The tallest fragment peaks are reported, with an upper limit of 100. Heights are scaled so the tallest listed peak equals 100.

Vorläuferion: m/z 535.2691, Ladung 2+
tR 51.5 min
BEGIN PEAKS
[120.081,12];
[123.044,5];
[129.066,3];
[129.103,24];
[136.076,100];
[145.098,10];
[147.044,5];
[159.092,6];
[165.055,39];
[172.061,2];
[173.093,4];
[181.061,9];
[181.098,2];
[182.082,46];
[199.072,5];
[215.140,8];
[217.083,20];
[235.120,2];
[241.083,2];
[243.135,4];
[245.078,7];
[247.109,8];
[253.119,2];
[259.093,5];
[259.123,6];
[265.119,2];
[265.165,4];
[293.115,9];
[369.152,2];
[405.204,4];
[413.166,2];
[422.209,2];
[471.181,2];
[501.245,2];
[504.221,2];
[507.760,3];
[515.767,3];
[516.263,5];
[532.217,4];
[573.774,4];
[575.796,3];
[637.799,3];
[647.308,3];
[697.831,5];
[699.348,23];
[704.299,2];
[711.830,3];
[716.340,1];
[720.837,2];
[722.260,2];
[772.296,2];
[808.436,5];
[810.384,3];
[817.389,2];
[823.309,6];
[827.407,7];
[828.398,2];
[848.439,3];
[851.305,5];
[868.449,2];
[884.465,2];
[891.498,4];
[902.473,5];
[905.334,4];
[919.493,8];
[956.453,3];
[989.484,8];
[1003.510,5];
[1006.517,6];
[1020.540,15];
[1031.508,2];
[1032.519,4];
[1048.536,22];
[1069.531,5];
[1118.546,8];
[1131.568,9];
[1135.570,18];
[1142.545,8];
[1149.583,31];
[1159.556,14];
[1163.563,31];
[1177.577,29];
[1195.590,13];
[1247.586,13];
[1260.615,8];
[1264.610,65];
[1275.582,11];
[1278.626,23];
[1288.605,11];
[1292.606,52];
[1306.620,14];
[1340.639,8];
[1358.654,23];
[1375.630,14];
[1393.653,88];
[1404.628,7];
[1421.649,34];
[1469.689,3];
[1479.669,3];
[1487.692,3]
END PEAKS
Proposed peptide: LEQPTYRY
Match probability: 0.98
Error: -0.3 ppm; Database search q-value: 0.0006; Protein match: Tight junction protein 1 (TJP1, Q07157); Position in protein: 1054-1061; Taxon: Homo sapiens; Order not shown by the fragments: P4-T5, Y6-R7
Annotation:
* 136.08 = Y immonium
* 182.08 = y1
* 215.14 = a2
* 243.14 = b2
* 405.20 = y6-18^2
* 501.25 = y3
* 699.35 = y5
* 810.38 = y6-17
* 827.41 = y6
* 956.45 = y7
* 1069.53 = prec

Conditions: Sampled organism(s): Homo sapiens. Conditions of this sample: material: lung tumor tissue; clinical group: non-small cell lung carcinoma; extract: MHC class I immunoprecipitation (W6/32), eluted peptides. Was there a digestion step? No, the peptides were measured without protease treatment. The instrument used was orbitrap.